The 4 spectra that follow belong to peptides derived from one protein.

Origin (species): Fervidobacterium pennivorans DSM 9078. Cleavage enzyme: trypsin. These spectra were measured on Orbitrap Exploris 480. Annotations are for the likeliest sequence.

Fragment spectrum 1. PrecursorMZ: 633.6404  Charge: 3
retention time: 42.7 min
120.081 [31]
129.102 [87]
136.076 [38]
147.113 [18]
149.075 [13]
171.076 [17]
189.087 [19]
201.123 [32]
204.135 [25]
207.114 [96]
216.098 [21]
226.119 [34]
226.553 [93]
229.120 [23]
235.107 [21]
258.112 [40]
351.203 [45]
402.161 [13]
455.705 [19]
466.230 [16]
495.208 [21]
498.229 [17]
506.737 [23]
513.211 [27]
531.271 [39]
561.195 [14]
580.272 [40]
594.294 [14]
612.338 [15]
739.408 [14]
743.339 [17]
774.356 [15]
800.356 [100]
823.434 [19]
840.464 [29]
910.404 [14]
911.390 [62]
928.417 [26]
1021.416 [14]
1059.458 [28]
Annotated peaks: 120.081: imm F; 129.102: y1-H2O+; 136.076: imm Y; 147.113: y1+; 201.123: a2+; 204.135: y2+; 229.120: b2+; 351.203: y3+; 455.705: y8-H2O++; 466.230: y4+; 580.272: y5+; 743.339: y6+; 800.356: y7+; 823.434: b8-NH3+; 840.464: b8+; 910.404: y8-H2O+; 911.390: y8-NH3+; 928.417: y8+; 1059.458: y9+
First choice: VEKLQNGAMQGYNDFGK (99%)

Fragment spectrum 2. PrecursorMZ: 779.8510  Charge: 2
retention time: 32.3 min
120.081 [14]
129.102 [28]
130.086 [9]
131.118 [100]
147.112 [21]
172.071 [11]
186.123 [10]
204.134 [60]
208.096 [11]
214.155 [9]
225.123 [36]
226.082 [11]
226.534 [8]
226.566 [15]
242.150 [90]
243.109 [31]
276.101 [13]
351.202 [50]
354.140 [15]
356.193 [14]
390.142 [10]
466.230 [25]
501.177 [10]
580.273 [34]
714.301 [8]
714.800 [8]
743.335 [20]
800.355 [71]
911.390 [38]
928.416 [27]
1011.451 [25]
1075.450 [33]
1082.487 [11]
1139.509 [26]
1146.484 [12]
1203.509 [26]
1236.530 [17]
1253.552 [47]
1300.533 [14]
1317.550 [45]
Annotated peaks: 120.081: imm F; 129.102: y1-H2O+; 130.086: y1-NH3+; 147.112: y1+; 172.071: int. NG; 186.123: y2-H2O+; 204.134: y2+; 214.155: a2+; 225.123: b2-NH3+; 242.150: b2+; 243.109: int. QN; 276.101: int. M(+15.99)Q; 351.202: y3+; 356.193: b3+; 390.142: int. NGAM(+15.99); 466.230: y4+; 580.273: y5+; 714.301: y13-H2O++; 714.800: y13-NH3++; 743.335: y6+; 800.355: y7+; 911.390: y8-NH3+; 928.416: y8+; 1011.451: y9-CH4SO+; 1075.450: y9+; 1082.487: y10-CH4SO+; 1139.509: y11-CH4SO+; 1146.484: y10+; 1203.509: y11+; 1253.552: y12-CH4SO+; 1300.533: y12-NH3+; 1317.550: y12+
First choice: LQNGAM(+15.99)QGYNDFGK (99%)

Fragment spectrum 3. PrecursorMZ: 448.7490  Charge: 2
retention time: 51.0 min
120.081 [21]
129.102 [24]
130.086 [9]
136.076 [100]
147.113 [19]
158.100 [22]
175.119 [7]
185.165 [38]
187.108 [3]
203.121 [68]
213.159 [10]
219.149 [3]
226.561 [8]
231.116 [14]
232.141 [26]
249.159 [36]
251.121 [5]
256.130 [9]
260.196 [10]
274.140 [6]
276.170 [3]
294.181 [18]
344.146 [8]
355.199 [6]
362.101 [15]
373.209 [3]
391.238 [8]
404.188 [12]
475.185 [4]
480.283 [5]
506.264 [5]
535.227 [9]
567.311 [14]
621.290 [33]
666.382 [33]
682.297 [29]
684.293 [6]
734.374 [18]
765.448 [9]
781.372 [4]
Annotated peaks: 120.081: imm F; 129.102: y1-H2O+; 130.086: y1-NH3+; 147.113: y1+; 203.121: a2+; 231.116: b2+; 256.130: int. VSS-H2O; 274.140: int. VSS; 276.170: y2-H2O+; 294.181: y2+; 373.209: int. VVSS; 480.283: y4+; 567.311: y5+; 666.382: y6+; 765.448: y7+
First choice: MVVSSVFK (99%)
Further peaks fit a co-eluting peptide: YIDDMLK (2+, m/z 449.22): 260.196: y2+; 391.238: y3+; 506.264: y4+; 621.290: y5+; 734.374: y6+

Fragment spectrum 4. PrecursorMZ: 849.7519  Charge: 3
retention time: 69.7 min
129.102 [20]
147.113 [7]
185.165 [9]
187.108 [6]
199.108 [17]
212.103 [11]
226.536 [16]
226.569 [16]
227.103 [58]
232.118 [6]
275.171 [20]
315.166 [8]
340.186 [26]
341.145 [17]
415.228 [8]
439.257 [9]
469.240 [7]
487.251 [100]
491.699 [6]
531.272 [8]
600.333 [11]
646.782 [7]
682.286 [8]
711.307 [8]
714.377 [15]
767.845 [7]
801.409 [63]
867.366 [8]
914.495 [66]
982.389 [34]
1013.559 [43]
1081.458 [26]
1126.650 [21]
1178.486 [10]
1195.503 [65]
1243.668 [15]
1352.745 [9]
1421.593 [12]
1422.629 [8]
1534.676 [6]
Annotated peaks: 129.102: y1-H2O+; 147.113: y1+; 199.108: int. PE-CO; 212.103: int. NP; 227.103: int. PE; 275.171: y3+; 315.166: int. ISN; 340.186: int. PEL; 341.145: int. NPE; 439.257: int. PELV; 469.240: y5-H2O+; 487.251: y5+; 491.699: b8++; 600.333: y6+; 646.782: b11++; 682.286: b5+; 711.307: b12++; 714.377: y7+; 767.845: b13++; 801.409: y8+; 867.366: b7+; 914.495: y9+; 982.389: b8+; 1013.559: y10+; 1081.458: b9+; 1126.650: y11+; 1178.486: b10-NH3+; 1195.503: b10+; 1352.745: y13+; 1421.593: b12+; 1534.676: b13+
First choice: KYTC(+57.02)EGQDVNPELVISNIPDGAK (99%)

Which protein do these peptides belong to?
Phospholipid-binding protein, PBP family (Ferpe_0486, H9UAT1).

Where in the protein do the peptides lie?
MVVSSVFK (1-8), KYTCEGQDVNPELVISNIPDGAK (16-38), VEKLQNGAMQGYNDFGK (78-94), LQNGAMQGYNDFGK (81-94).

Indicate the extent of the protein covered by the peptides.
In residues: 48 of 154, or 31%.